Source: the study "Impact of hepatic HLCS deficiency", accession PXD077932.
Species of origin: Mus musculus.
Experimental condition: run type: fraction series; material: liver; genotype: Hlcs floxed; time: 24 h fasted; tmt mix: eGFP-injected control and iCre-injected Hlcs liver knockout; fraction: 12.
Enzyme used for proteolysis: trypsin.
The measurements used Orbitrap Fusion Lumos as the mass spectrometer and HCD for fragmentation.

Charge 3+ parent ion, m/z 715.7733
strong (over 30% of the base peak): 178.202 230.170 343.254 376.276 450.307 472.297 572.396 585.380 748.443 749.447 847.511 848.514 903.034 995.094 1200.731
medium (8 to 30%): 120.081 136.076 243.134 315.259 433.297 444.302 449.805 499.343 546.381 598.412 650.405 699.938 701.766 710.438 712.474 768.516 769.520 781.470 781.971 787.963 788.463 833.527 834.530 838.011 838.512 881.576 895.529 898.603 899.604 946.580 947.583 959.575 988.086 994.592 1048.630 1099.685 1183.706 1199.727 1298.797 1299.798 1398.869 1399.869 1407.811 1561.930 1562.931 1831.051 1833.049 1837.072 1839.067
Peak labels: 376.276 y1 | 572.396 y3 | 898.603 y6 | 449.805 y6 2+ | 1199.727 y9 | 1298.797 y10 | 343.254 b1 | 472.297 b2 | 585.380 b3 | 748.443 b4 | 847.511 b5 | 946.580 b6 | 881.576 y6-NH3 | 315.259 a1 | 444.302 a2 | 136.076 Imm-Y | 230.170 whole tag | 848.514 b5 isotope
Proposed sequence: [TMT6plex]-LEIYVVTAEGLRPVK[TMT6plex]
Reliability: almost certain
PTMs: a TMT 6/10/11-plex tag on the N-terminus and a TMT 6/10/11-plex tag on K15
Precursor error: +0.3 ppm
Backbone bonds with an ion: 9 of 14
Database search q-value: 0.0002
Protein match: DNA damage-binding protein 1 (Ddb1, Q3U1J4)
Protein positions: 39-53
Protein's organism: Mus musculus
Measured neutral mass: 2144.298 Da
Order taken from the database: T7-E9, G10-R12, P13-V14